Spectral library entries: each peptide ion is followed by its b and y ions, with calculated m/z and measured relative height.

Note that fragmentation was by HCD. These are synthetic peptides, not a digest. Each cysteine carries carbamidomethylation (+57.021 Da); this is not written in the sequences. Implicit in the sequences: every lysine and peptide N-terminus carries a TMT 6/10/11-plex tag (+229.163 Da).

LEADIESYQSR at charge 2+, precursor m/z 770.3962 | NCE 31
175.119	45	y1
262.151	8	y2
343.254	38	b1
390.210	6	y3
472.297	38	b2
543.334	13	b3
553.273	6	y4
640.305	43	y5
658.361	100	b4
769.348	10	y6
771.445	31	b5

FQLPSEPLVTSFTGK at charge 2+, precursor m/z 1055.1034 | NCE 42
376.276	13	y1
377.239	51	b1
433.297	14	y2
505.297	100	b2
534.345	14	y3
618.381	28	b3
681.413	7	y4
768.445	10	y5
802.466	4	b5
869.493	11	y6
931.509	7	b6
968.561	4	y7
1141.646	2	b8
1178.698	6	y9
1491.826	1	y12

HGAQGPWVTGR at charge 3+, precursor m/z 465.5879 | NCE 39
175.119	32	y1
184.118	49	b1++
212.629	59	b2++
232.140	18	y2
248.147	23	b3++
312.177	30	b4++
333.188	79	y3
340.688	34	b5++
358.198	16	y6++
367.229	34	b1
389.214	5	b6++
424.251	58	b2
432.257	100	y4
495.288	74	b3
618.336	51	y5
623.346	22	b4
680.368	23	b5
715.389	19	y6
772.410	17	y7
900.469	1	y8

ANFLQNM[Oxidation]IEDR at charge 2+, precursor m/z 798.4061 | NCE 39
175.119	100	y1
290.146	44	y2
301.207	37	b1
340.158	1	y5++
415.250	41	b2
419.188	8	y3
532.273	12	y4
562.319	54	b3
675.403	45	b4
803.461	33	b5
917.504	21	b6
1064.540	1	b7

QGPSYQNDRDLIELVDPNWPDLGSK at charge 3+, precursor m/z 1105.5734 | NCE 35
358.229	20	b1
376.276	30	y1
415.250	10	b2
463.308	8	y2
520.329	23	y3
599.335	4	b4
633.413	37	y4
695.831	11	b10++
748.440	6	y5
808.915	9	b12++
845.493	71	y6
873.436	28	b13++
890.457	5	b6
929.978	19	b14++
979.513	10	b15++
1031.572	13	y7
1037.026	100	b16++
1119.527	13	b8
1142.574	11	b18++
1145.615	5	y8
1242.668	56	y9
1358.693	5	y21++

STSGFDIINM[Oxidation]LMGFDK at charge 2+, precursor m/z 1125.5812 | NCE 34
317.202	11	b1
376.276	100	y1
418.250	8	b2
491.303	16	y2
505.282	8	b3
562.303	5	b4
638.371	8	y3
695.393	32	y4
709.372	11	b5
824.399	76	b6
826.433	18	y5
937.483	34	b7
939.517	16	y6
1050.567	29	b8
1086.552	3	y7
1164.610	18	b9
1200.595	5	y8
1311.645	3	b10
1313.679	5	y9
1424.729	3	b11
1426.764	5	y10
1555.770	3	b12
1874.887	3	b15

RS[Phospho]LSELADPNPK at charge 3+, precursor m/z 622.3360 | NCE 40
193.639	4	b1++
237.168	8	y2++
277.138	8	b2++
294.189	1	y3++
333.681	1	b3++
342.716	1	y4++
376.276	31	y1
377.197	3	b4++
386.271	7	b1
441.718	18	b5++
473.328	100	y2
498.260	8	b6++
533.778	5	b7++
587.371	8	y3
591.292	10	b8++
684.424	20	y4
799.451	1	y5

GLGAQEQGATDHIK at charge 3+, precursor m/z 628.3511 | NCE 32
287.192	5	b1
313.713	56	y3++
371.226	18	y4++
376.276	100	y1
400.276	10	b2
421.750	24	y5++
457.297	13	b3
489.360	80	y2
528.334	44	b4
549.809	11	y8++
614.330	11	y9++
626.419	49	y3
656.393	55	b5
678.359	1	y10++
697.847	33	b12++
713.878	1	y11++
741.446	29	y4
754.389	10	b13++
785.435	47	b6
798.931	2	y13++
842.493	29	y5
913.494	24	b7
970.552	31	y7
1041.553	13	b9
1098.610	4	y8
1142.600	6	b10
1227.653	2	y9
1257.627	24	b11

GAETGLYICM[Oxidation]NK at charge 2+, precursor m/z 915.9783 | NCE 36
287.192	18	b1
358.229	27	b2
376.276	45	y1
487.271	64	b3
490.319	32	y2
588.319	30	b4
637.354	5	y3
645.341	50	b5
758.425	80	b6
797.385	12	y4
910.469	7	y5
921.488	100	b7
1034.572	65	b8
1073.532	7	y6
1186.616	3	y7
1194.603	26	b9
1243.638	4	y8
1344.685	4	y9
1455.681	4	b11
1473.728	4	y10

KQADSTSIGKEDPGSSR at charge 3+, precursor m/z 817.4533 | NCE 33
175.119	4	y1
451.279	3	b4++
503.257	98	y5
587.428	2	b1
588.835	2	b7++
618.284	2	y6
645.377	1	b8++
775.405	11	y13++
852.517	2	b10++
901.551	10	b4
917.038	3	b11++
974.551	100	b12++
1138.620	2	b16++

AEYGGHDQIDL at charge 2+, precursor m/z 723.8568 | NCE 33
247.129	2	y2
301.207	2	b1
360.213	1	y3
422.711	11	b6++
430.250	4	b2
480.225	65	b7++
544.254	100	b8++
593.313	2	b3
600.796	19	b9++
658.309	42	b10++
707.356	13	b5
844.415	6	b6
959.442	8	b7
1087.501	1	b8

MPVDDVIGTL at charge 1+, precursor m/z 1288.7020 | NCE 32
361.211	63	b1
458.263	6	b2
557.332	12	b3
672.359	44	b4
787.386	100	b5
886.454	52	b6
928.499	7	y9
999.538	31	b7
1056.560	12	b8
1157.607	8	b9